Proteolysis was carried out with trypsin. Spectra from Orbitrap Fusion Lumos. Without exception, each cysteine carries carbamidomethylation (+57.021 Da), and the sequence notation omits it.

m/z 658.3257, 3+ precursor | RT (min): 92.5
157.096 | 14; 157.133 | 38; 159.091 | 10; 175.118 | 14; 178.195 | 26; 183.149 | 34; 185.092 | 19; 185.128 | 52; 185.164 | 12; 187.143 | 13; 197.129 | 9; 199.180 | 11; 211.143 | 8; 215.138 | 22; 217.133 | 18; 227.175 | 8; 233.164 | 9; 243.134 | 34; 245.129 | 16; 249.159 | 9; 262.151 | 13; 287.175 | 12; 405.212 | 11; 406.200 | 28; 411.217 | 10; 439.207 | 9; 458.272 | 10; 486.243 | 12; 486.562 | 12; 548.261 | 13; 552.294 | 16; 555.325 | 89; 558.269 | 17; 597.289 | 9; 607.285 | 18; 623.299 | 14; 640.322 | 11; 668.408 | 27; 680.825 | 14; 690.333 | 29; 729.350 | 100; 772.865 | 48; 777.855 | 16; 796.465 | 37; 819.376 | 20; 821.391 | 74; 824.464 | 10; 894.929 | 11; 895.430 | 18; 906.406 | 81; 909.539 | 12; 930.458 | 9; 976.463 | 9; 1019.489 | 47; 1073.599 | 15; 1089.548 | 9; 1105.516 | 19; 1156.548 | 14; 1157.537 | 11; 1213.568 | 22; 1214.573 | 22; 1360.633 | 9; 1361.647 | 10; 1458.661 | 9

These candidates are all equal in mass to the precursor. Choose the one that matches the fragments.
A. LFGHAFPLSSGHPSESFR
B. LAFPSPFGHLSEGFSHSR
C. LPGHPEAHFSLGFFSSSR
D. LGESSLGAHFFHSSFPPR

B, which is LAFPSPFGHLSEGFSHSR. Matched b and y ions per candidate: 2 for A, 18 for B, 4 for C and 3 for D.

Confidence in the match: almost certain
Matched peaks: 729.350 [y13^2], 906.406 [y8], 821.391 [y15^2], 185.128 [b2], 772.865 [y14^2], 1019.489 [y9], 157.133 [a2], 690.333 [y6], 1214.573 [y11 isotope], 1213.568 [y11], 819.376 [y7], 185.092 [internal PS], 895.430 [y16^2 isotope], 607.285 [y11^2], 245.129 [y2-NH3], 552.294 [internal PFGHL], 680.825 [y12^2], 1156.548 [y10], 157.096 [internal PS-CO], 175.118 [y1], 262.151 [y2], 486.243 [y4], 894.929 [y16^2], 1361.647 [y12 isotope], 439.207 [internal PFGH], 930.458 [y17^2], 1360.633 [y12]